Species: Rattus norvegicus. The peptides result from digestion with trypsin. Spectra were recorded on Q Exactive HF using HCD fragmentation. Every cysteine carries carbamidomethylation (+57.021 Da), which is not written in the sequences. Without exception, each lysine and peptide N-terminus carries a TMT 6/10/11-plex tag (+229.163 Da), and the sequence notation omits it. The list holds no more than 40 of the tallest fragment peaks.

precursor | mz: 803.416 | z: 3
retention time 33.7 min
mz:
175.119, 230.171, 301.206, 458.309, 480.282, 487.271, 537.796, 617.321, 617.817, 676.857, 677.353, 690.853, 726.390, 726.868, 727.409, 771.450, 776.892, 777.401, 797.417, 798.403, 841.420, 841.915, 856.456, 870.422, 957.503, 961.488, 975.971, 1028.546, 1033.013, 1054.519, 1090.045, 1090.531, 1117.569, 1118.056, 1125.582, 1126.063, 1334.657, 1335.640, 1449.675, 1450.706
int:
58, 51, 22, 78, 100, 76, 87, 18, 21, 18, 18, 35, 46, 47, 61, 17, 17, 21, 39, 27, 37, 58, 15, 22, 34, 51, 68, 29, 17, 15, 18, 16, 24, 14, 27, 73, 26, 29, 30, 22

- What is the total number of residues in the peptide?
  Length: 18 residues.

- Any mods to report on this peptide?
  Yes. On the peptide: deamidation on N14.

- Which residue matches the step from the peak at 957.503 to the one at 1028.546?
  The gap amounts to 71.043; the matching residue is alanine (A) at residue mass 71.037.

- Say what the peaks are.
  175.119 -> y(1); 230.171 -> intact tag; 301.206 -> b(1); 458.309 -> y(4); 480.282 -> b(5) 2+; 487.271 -> b(3); 617.321 -> b(7) 2+; 690.853 -> b(8) 2+; 727.409 -> y(7); 776.892 -> b(10) 2+; 777.401 -> b(10) 2+ iso1; 797.417 -> precursor-H2O 3+; 841.420 -> b(11) 2+; 841.915 -> b(11) 2+ iso1; 856.456 -> y(8); 957.503 -> y(9); 961.488 -> y(15) 2+; 975.971 -> b(14) 2+; 1028.546 -> y(10); 1054.519 -> y(17) 2+; 1117.569 -> b(17) 2+; 1335.640 -> y(12); 1449.675 -> y(13)

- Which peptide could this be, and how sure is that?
  AADKDNCFATEGPN[Deamidated]LVAR
Confidence in the match: very high
Also possible: none found

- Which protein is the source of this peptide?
  Albumin (Alb, P02770), residues 585 to 602.